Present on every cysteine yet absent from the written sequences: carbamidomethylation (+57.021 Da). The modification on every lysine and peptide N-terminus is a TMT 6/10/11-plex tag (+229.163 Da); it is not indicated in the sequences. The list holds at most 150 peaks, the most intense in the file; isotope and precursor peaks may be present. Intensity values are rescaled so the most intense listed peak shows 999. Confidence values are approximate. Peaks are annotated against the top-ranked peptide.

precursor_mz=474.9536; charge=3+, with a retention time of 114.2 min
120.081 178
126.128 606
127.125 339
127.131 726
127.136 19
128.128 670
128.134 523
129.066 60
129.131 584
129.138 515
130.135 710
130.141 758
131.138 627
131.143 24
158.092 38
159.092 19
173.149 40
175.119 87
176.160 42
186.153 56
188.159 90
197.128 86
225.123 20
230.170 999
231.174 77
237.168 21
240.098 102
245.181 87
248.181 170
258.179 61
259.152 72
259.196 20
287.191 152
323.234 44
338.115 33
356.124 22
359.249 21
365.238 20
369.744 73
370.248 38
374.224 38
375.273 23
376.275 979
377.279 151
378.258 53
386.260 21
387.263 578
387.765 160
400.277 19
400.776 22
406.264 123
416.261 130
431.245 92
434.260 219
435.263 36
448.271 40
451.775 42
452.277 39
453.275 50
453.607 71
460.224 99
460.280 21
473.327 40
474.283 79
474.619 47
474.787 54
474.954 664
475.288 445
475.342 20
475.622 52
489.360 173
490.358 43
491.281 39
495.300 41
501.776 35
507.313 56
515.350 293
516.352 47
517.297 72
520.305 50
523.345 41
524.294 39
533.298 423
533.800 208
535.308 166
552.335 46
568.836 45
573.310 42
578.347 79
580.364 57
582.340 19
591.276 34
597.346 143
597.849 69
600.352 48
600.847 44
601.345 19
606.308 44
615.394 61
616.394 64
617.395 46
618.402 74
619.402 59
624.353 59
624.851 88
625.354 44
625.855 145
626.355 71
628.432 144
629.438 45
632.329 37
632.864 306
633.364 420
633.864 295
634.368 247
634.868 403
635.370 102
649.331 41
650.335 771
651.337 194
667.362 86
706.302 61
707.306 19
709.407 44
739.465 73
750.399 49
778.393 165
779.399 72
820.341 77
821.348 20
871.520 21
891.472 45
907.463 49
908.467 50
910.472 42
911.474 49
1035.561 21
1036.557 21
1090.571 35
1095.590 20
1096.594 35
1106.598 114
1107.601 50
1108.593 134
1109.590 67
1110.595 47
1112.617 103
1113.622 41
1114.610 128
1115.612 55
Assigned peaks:
ion	m/z
tag ion	230.17
y1	376.28
b4	650.34
reporter ion	130.14
reporter ion	127.13
reporter ion	130.14
reporter ion	128.13
prec³⁺	474.95
reporter ion	131.14
reporter ion	126.13
reporter ion	129.13
y4²⁺	387.26
reporter ion	128.13
reporter ion	129.14
prec³⁺+i	475.29
reporter ion	127.13
y2-NH3	515.35
b2	434.26
b4+i	651.34
immonium F	120.08
b3	535.31
b5	778.39
y4²⁺+i	387.77
b1	287.19
y1+i	377.28
y3-NH3	628.43
a2	406.26
tag ion+i	231.17
b5+i	779.40
b3-H2O	517.30
y2-NH3²⁺	258.18
a3	507.31
prec³⁺+2i	475.62
a5	750.40
y2-NH3+i	516.35
b6	891.47
y7²⁺	568.84
y3-NH3+i	629.44
y3²⁺	323.23
y6²⁺	495.30
b7²⁺	524.29
b4-H2O	632.33
b2+i	435.26
reporter ion	131.14
y1-NH3	359.25
y5-NH3	871.52
a1	259.20
reporter ion	127.14
Top candidate: GFTDQLRK (0.99)
Modifications: only the fixed ones; Calculated mass: 1421.8396 Da; Explained intensity: 63%; Bond coverage: 7 of 7; From protein: Protein argonaute-3 (AGO3, Q9H9G7); Residues: 470-477; Stretches of unproven order: none

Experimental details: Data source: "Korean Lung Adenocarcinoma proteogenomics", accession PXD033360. Species: Homo sapiens. Proteolysis: trypsin. The instrument in this experiment was Q Exactive; ions were fragmented by HCD.